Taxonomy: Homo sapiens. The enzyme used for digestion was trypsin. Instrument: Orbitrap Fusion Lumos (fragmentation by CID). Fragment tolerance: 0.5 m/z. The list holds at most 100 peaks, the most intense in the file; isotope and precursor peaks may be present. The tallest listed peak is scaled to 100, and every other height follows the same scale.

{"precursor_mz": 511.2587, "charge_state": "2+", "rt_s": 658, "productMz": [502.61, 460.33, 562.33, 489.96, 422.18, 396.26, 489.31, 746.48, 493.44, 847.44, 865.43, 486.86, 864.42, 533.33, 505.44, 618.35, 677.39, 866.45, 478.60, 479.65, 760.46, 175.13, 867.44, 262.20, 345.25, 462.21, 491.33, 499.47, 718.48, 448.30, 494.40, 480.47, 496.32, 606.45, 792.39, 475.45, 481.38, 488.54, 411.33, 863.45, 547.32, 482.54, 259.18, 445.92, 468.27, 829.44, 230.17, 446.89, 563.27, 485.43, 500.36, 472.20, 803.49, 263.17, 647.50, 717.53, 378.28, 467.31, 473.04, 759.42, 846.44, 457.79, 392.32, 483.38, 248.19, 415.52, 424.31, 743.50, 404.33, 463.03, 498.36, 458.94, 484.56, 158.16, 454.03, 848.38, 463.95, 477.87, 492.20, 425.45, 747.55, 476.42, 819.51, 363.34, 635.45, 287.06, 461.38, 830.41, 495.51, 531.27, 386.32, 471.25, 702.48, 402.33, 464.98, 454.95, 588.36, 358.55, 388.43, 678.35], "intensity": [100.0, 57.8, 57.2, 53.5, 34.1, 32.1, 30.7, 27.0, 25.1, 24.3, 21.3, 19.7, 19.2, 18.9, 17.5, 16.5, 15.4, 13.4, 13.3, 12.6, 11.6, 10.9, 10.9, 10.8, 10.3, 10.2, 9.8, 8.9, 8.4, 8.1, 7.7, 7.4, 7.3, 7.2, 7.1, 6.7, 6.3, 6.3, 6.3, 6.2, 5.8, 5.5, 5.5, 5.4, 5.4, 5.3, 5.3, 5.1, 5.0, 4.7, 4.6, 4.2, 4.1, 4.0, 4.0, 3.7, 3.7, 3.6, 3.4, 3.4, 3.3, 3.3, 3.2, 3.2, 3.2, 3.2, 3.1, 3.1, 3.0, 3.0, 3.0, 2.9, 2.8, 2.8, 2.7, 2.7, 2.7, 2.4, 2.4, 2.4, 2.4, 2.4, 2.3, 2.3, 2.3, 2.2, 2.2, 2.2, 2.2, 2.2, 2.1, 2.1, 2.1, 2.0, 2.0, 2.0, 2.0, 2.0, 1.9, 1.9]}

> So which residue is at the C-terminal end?
Arginine, i.e. R.

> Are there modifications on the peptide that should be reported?
Yes, it carries a TMT 6/10/11-plex tag on the N-terminus.

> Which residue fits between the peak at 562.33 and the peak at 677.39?
Gap: 115.06 | Match: aspartate (D) | Residue mass: 115.03

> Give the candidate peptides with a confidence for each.
(+229.16)-DDSAQTR - 0.98

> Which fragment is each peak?
y1 +R at 175.13; y3 +QT at 404.33; y5 +SA at 562.33; y6 +D at 677.39; b1 +(+229.16)-D at 345.25; b2 +D at 460.33; b3 +S at 547.32; b4 +A at 618.35; b5 +Q at 746.48; b6 +T at 847.44; y1-NH3 at 158.16; y2-NH3 at 259.18; b6-H2O at 829.44; prec-H2O²⁺ at 502.61; b2 isotope at 461.38; y5 isotope at 563.27; y6 isotope at 678.35; b5 isotope at 747.55; b6 isotope at 848.38